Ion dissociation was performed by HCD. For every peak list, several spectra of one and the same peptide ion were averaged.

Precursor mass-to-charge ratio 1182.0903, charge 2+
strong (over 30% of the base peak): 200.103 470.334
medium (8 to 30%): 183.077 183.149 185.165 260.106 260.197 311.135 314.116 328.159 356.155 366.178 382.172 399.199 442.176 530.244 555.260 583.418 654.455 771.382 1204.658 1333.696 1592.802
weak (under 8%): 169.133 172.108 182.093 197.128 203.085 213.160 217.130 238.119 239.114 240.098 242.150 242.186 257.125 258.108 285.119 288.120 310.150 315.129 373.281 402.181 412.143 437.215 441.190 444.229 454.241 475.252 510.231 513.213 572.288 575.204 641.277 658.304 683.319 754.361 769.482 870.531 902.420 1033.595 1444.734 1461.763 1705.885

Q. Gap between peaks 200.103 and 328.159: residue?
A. For a gap of 128.056, the match is glutamine (Q), with residue mass 128.059.

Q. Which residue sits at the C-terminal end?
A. Lysine, K.

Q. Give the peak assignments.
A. a2 at 172.11; b2-H2O at 182.09; b2-NH3 at 183.08; b2 at 200.10; internal AM at 203.09; internal QE-H2O at 240.10; internal QL at 242.15; y2-H2O at 242.19; internal QQ at 257.13; internal QE at 258.11; internal MQ at 260.11; y2 at 260.20; internal TDA at 288.12; b3-H2O at 310.15; b3-NH3 at 311.14; internal QEG at 315.13; b3 at 328.16; y3 at 373.28; b4-NH3 at 382.17; b4 at 399.20; internal AMQL at 444.23; y4 at 470.33; b5-NH3 at 513.21; b5 at 530.24; y5 at 583.42; b6-NH3 at 641.28; y6 at 654.46; b6 at 658.30; b7-NH3 at 754.36; y7 at 769.48; b7 at 771.38; y8 at 870.53; b8 at 902.42; y9 at 1033.60; y11 at 1204.66; y12 at 1333.70; y13-NH3 at 1444.73; y13 at 1461.76; y14 at 1592.80; y15 at 1705.89

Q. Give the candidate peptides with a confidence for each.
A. AQQAMQLMQEGNYTDALPLLK
Estimated probability: 99%

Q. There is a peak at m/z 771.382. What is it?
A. The peak at m/z 771.382 is the ion b7, which here means the first 7 residues (AQQAMQL), charge 1+.

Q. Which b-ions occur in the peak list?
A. b2, b3, b4, b5, b6, b7 and b8.

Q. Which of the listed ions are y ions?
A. y2, y3, y4, y5, y6, y7, y8, y9, y11, y12, y13, y14 and y15.